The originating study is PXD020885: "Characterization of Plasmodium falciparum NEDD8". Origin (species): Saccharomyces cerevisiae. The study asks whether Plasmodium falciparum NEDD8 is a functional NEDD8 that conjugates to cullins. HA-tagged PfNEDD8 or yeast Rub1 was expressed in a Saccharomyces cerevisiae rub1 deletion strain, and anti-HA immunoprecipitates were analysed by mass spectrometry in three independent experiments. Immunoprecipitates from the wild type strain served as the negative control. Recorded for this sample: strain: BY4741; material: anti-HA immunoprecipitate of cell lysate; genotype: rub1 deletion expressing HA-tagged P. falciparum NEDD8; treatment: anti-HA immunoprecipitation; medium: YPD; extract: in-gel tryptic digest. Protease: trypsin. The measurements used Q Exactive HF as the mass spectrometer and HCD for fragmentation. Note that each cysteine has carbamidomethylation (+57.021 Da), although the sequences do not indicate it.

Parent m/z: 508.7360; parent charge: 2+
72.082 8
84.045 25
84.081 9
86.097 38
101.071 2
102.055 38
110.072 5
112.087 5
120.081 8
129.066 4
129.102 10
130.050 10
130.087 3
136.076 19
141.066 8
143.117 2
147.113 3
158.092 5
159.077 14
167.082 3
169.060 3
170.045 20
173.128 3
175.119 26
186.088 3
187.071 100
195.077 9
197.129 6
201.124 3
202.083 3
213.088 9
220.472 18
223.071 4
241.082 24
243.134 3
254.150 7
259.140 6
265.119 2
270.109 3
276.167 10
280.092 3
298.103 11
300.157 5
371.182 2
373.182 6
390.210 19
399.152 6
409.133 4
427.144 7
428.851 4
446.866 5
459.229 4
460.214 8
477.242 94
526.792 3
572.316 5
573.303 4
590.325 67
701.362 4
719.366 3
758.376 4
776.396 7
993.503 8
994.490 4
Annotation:
187.071  int(EG)
477.242  y4
590.325  y5
102.055  Imm-E
86.097  Imm-L/I
175.119  y1
84.045  a1
241.082  b2
390.210  y3
159.077  int(EG-CO)
298.103  b3
276.167  y2
213.088  a2
460.214  y4-NH3
427.144  b4
776.396  y7
373.182  y3-NH3
399.152  a4
259.140  y2-NH3
158.092  y1-NH3
112.087  Imm-R-NH3
572.316  y5-H2O
300.157  int(GEL)
223.071  b2-H2O
573.303  y5-NH3
758.376  y7-H2O
459.229  y4-H2O
409.133  b4-H2O
701.362  y6-H2O
243.134  int(EL)
719.366  y6
270.109  a3
202.083  int(SN)
201.124  int(LS)
280.092  b3-H2O
173.128  int(LS-CO)
169.060  int(EG-H2O)
101.071  Imm-Q
Suggested sequence: [Gln->pyro-Glu]-QEGELSNTR
Certainty: 0.99
Alternatives: none close
Elemental formula: C40H65N13O18
Explained intensity: 76%
Bonds covered: 7 of 8
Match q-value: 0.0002
Source protein: Serine/arginine (SR)-type shuttling mRNA binding protein NPL3 (NPL3, Q01560)
Protein's organism: Saccharomyces cerevisiae
Measured neutral mass: 1015.457 Da